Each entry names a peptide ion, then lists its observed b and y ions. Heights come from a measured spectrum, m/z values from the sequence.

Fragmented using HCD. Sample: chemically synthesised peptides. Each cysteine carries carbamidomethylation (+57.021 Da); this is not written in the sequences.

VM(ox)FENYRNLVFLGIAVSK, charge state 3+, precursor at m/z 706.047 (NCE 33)
1599.799 = 19 b13
1282.625 = 96 b10
1183.556 = 305 b9
1160.704 = 32 y11
1070.472 = 115 b8
1046.661 = 24 y10
1009.032 = 109 y17^2
956.429 = 32 b7
935.515 = 789 y16^2
933.577 = 162 y9
861.981 = 254 y15^2
834.508 = 648 y8
797.459 = 154 y14^2
740.438 = 66 y13^2
715.350 = 14 b11^2
687.440 = 370 y7
658.906 = 40 y12^2
641.816 = 70 b10^2
592.282 = 349 b9^2
574.356 = 733 y6
535.740 = 302 b8^2
523.222 = 20 b4
517.334 = 105 y5
478.718 = 31 b7^2
417.758 = 16 y8^2
404.250 = 505 y4
394.180 = 105 b3
333.213 = 413 y3
247.111 = 728 b2
234.145 = 999 y2
147.113 = 278 y1

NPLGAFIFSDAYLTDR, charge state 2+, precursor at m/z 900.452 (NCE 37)
1588.801 = 177 y14
1475.717 = 867 y13
1418.695 = 278 y12
1347.658 = 628 y11
1200.589 = 608 y10
1087.505 = 999 y9
940.437 = 416 y8
853.405 = 166 y7
738.378 = 999 y6
667.341 = 89 y5
600.314 = 136 b6
504.278 = 110 y4
453.246 = 198 b5
391.194 = 110 y3
382.208 = 195 b4
325.187 = 350 b3
290.146 = 77 y2
212.103 = 317 b2
175.119 = 678 y1

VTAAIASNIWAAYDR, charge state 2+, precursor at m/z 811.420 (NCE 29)
1522.765 = 6 y14
1421.717 = 114 y13
1350.680 = 120 y12
1332.695 = 6 b13
1279.643 = 315 y11
1166.559 = 999 y10
1095.522 = 560 y9
1027.557 = 8 b10
1008.490 = 179 y8
894.447 = 123 y7
841.478 = 52 b9
781.363 = 375 y6
728.394 = 42 b8
711.362 = 18 y13^2
640.325 = 10 y11^2
595.283 = 169 y5
527.319 = 40 b6
524.246 = 129 y4
456.282 = 105 b5
453.209 = 92 y3
343.198 = 390 b4
290.146 = 46 y2
272.160 = 138 b3
201.123 = 86 b2
175.119 = 98 y1

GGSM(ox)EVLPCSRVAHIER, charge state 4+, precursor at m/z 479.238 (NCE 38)
724.410 = 73 y6
669.359 = 208 y11^2
625.342 = 84 y5
612.817 = 999 y10^2
564.291 = 403 y9^2
554.305 = 94 y4
484.275 = 167 y8^2
417.246 = 178 y3
408.880 = 259 y10^3
376.529 = 37 y9^3
304.162 = 150 y2
277.656 = 34 y4^2
202.082 = 77 b3
175.119 = 604 y1
115.050 = 59 b2

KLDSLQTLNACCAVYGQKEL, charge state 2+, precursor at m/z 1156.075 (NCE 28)
1412.630 = 316 y12
1298.587 = 215 y11
1227.550 = 170 y10
1090.527 = 969 b19^2
1084.600 = 349 b10
1013.563 = 246 b9
907.488 = 136 y8
899.520 = 467 b8
836.451 = 219 y7
786.436 = 220 b7
737.383 = 999 y6
685.388 = 325 b6
574.320 = 614 y5
557.329 = 356 b5
517.298 = 144 y4
389.239 = 622 y3
357.213 = 476 b3
242.186 = 80 b2

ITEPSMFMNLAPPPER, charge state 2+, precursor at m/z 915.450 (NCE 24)
1615.761 = 13 y14
1486.718 = 115 y13
1389.665 = 23 y12
1332.633 = 10 b12
1302.633 = 21 y11
1235.580 = 115 b11
1171.593 = 86 y10
1164.543 = 35 b10
1051.459 = 21 b9
1024.524 = 79 y9
937.416 = 14 b8
893.484 = 75 y8
858.908 = 6 y15^2
808.384 = 41 y14^2
806.375 = 22 b7
779.441 = 43 y7
743.863 = 280 y13^2
666.357 = 198 y6
659.307 = 27 b6
595.320 = 999 y5
528.266 = 9 b5
498.267 = 88 y4
441.234 = 7 b4
401.214 = 28 y3
344.182 = 16 b3
304.162 = 5 y2
215.139 = 28 b2
175.119 = 22 y1

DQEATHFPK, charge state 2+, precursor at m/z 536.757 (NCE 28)
829.420 = 999 y7
700.378 = 675 y6
629.341 = 508 y5
479.243 = 410 y8^2
415.214 = 148 y7^2
391.234 = 384 y3
373.135 = 204 b3
244.166 = 825 y2
244.093 = 952 b2
147.113 = 533 y1

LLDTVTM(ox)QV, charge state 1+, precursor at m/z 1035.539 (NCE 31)
918.460 = 80 b8
809.371 = 16 y7
790.401 = 136 b7
694.344 = 60 y6
643.366 = 296 b6
593.296 = 85 y5
542.318 = 288 b5
494.228 = 882 y4
443.250 = 794 b4
393.180 = 942 y3
342.202 = 559 b3
246.145 = 999 y2
227.175 = 446 b2

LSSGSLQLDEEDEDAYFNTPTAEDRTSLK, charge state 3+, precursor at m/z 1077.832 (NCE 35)
1479.744 = 241 y13
1332.675 = 243 y12
1218.632 = 348 y11
1117.585 = 999 y10
1020.532 = 199 y9
919.484 = 179 y8
848.447 = 79 y7
719.405 = 150 y6
673.352 = 140 b7
604.378 = 429 y5
559.296 = 292 y10^2
545.293 = 74 b6
432.209 = 144 b5
345.177 = 72 b4
201.123 = 207 b2
147.113 = 123 y1

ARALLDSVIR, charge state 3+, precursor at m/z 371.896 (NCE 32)
727.410 = 58 b7
702.414 = 24 y6
640.378 = 266 b6
589.330 = 444 y5
525.351 = 215 b5
474.303 = 552 y4
412.267 = 999 b4
387.271 = 259 y3
299.183 = 304 b3
288.203 = 736 y2
228.146 = 144 b2
175.119 = 542 y1
144.605 = 11 y2^2